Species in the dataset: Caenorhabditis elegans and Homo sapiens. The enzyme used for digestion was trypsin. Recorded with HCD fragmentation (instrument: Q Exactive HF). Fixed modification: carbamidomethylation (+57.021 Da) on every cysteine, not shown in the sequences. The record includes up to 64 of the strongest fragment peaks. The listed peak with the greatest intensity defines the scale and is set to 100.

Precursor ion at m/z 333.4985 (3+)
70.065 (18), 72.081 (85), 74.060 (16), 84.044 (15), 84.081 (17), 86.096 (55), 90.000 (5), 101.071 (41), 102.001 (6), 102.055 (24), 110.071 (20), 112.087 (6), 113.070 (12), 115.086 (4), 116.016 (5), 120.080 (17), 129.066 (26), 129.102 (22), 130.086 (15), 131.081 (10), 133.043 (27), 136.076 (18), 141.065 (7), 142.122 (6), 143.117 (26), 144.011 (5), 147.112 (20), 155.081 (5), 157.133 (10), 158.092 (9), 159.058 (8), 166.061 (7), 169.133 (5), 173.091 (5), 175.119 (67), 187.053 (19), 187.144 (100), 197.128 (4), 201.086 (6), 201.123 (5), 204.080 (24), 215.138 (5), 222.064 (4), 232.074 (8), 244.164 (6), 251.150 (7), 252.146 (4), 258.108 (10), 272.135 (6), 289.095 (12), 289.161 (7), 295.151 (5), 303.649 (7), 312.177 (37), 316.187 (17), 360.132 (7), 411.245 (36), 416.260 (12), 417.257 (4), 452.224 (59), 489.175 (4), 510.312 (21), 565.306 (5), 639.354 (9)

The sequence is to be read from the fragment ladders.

With m/z 333.4985 and charge 3+, the precursor has a neutral mass of 997.474 Da.

Starting from water plus a proton (19.018), the y series reads from the C-terminus:
y1 175.119: +156.101 = R
y2 312.177: +137.058 = H
y3 411.245: +99.068 = V
y4 510.312: +99.067 = V
y5 639.354: +129.042 = E
The gap from the last y ion to the whole peptide (MH+) is 359.13, which corresponds to a gap (residues unknown)

The b series is read from the N-terminus and starts from a proton (1.007):
b2 232.074: +231.067 = a gap, perhaps A + C(+57.02)
b3 289.095: +57.021 = G
b4 360.132: +71.037 = A
b5 489.175: +129.043 = E

These steps get as far as {231.067}GAEVVHR, leaving the gaps open.

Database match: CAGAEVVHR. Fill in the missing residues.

C[+57.0215]A accounts for the 231.067 gap (calc. 231.068).
Whole peptide: calculated 997.476 Da, measured 997.474.

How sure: 99%
Marked peaks:
- 175.119: y1
- 312.177: y2
- 411.245: y3
- 510.312: y4
- 639.354: y5
- 232.074: b2
- 289.095: b3
- 360.132: b4
- 489.175: b5
- 158.092: y1-17
- 295.151: y2-17
- 133.043: a1
- 204.080: a2
- 258.108: internal GAE
- 72.081: imm. V
- 84.044: imm. E-18
- 102.055: imm. E
- 110.071: imm. H
- 112.087: imm. R-17